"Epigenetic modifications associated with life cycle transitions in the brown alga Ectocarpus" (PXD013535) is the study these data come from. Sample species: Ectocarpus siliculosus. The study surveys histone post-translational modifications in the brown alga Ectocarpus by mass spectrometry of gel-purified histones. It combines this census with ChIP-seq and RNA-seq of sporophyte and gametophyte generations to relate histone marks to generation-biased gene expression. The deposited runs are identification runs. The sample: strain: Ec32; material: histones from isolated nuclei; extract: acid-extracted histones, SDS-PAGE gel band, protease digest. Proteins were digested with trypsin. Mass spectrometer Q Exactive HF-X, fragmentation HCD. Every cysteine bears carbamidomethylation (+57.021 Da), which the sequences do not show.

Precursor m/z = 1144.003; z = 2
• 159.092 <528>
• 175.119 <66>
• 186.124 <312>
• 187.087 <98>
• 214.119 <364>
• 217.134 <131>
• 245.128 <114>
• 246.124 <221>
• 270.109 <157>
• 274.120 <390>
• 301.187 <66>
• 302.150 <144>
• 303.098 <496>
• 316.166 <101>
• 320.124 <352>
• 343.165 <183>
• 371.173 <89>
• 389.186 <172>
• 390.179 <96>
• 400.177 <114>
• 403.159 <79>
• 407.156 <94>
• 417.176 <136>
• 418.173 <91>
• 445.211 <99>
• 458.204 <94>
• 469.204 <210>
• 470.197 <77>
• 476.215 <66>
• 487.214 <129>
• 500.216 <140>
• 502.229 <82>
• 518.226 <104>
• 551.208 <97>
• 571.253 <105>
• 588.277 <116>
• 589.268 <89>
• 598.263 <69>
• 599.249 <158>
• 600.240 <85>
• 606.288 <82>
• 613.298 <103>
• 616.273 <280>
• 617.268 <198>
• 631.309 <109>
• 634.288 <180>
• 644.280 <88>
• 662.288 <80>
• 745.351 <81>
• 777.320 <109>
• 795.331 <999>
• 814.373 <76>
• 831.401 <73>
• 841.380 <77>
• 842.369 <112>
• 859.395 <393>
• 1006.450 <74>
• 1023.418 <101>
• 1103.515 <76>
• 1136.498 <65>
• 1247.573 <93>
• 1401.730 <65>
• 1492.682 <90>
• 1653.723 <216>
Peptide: NVEGSFPGDFTLGGNPFGSSWD, probability 0.99
PTMs: none | Share of listed intensity explained: 64% | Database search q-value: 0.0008 | Residues whose order the peaks leave open: N1-V2, P7-T11, G13-N15, P16-F17, G18-S19, W21-D22
Ions assigned: [(159.09, "W immonium"), (186.12, "a_2"), (214.12, "b_2"), (217.13, "int. FP-CO"), (245.13, "int. FP"), (246.12, "int. SW-CO"), (270.11, "int. PGD"), (274.12, "int. SW"), (302.15, "int. FPG"), (320.12, "y_2"), (343.17, "b_3"), (400.18, "b_4"), (407.16, "y_3"), (417.18, "int. FPGD"), (418.17, "int. GSSW"), (469.20, "b_5-H2O"), (476.22, "int. PFGSS"), (487.21, "b_5"), (518.23, "int. PGDFT"), (551.21, "y_5"), (606.29, "a_6"), (616.27, "b_6-H2O"), (617.27, "b_6-NH3"), (631.31, "int. PGDFTL"), (634.29, "b_6"), (777.32, "y_7-H2O"), (795.33, "y_7"), (1023.42, "y_10"), (1136.50, "y_11"), (1247.57, "b_12-NH3"), (1492.68, "b_15"), (1653.72, "y_16")]